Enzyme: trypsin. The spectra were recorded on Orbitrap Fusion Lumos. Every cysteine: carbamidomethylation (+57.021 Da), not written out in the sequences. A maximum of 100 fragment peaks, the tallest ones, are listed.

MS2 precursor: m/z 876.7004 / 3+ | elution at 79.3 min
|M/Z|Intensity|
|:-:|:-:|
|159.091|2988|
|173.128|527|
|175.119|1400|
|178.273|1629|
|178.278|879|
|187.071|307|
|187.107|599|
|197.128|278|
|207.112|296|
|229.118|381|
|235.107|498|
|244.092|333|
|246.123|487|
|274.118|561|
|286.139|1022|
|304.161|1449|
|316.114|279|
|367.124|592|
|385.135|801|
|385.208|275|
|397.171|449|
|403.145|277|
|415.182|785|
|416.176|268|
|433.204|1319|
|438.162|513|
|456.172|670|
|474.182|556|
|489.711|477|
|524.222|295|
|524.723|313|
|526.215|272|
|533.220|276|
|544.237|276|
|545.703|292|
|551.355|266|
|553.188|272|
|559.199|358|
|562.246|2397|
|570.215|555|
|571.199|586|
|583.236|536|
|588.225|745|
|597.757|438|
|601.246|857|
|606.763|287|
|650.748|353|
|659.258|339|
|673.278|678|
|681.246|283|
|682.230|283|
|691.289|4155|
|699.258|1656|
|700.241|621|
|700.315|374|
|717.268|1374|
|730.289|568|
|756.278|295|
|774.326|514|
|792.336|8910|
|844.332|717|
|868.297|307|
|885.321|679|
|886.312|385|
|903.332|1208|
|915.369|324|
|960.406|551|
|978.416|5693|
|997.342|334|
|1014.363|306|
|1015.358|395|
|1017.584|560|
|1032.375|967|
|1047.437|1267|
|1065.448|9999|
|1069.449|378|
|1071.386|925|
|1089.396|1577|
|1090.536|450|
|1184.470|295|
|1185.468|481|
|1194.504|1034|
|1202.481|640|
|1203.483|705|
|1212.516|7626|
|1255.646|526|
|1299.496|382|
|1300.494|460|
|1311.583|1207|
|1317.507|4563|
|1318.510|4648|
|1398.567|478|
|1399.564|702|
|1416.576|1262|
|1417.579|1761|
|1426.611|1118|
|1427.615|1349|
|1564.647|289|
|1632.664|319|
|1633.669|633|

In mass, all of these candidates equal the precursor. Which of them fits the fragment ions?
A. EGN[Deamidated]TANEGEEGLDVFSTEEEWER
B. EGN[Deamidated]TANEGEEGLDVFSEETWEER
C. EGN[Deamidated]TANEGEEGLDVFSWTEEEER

Pick C, EGN[Deamidated]TANEGEEGLDVFSWTEEEER.

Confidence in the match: 95%
Peak identities:
* 175.119 = y1
* 304.161 = y2
* 433.204 = y3
* 562.246 = y4
* 691.289 = y5
* 792.336 = y6
* 978.416 = y7
* 489.711 = y7++
* 1065.448 = y8
* 1212.516 = y9
* 606.763 = y9++
* 1311.583 = y10
* 1426.611 = y11
* 187.071 = b2
* 403.145 = b4
* 474.182 = b5
* 588.225 = b6
* 717.268 = b7
* 903.332 = b9
* 1032.375 = b10
* 1089.396 = b11
* 1202.481 = b12
* 1317.507 = b13
* 1416.576 = b14
* 416.176 = y3-NH3
* 544.237 = y4-H2O
* 673.278 = y5-H2O
* 774.326 = y6-H2O
* 960.406 = y7-H2O
* 1047.437 = y8-H2O
* 524.222 = y8-H2O++
* 1194.504 = y9-H2O
* 597.757 = y9-H2O++
* 1069.449 = y18-NH3++
* 385.135 = b4-H2O
* 456.172 = b5-H2O
* 570.215 = b6-H2O
* 571.199 = b6-NH3
* 699.258 = b7-H2O
* 700.241 = b7-NH3
* 756.278 = b8-H2O
* 885.321 = b9-H2O
* 886.312 = b9-NH3
* 1014.363 = b10-H2O
* 1071.386 = b11-H2O
* 1184.470 = b12-H2O
* 1299.496 = b13-H2O
* 1398.567 = b14-H2O
* 1632.664 = b16-H2O
* 207.112 = int FS-CO
* 229.118 = int LD
* 235.107 = int FS
* 244.092 = int NE
* 246.123 = int SW-CO
* 274.118 = int SW
* 286.139 = int GLD
* 316.114 = int EGE
* 385.208 = int GLDV
* 415.182 = int EGLD
* 159.091 = Imm-W
* 524.723 = y8-H2O++ M+1
* 1203.483 = b12 M+1
* 1300.494 = b13-H2O M+1
* 1318.510 = b13 M+1
* 1399.564 = b14-H2O M+1
* 1417.579 = b14 M+1
* 1427.615 = y11 M+1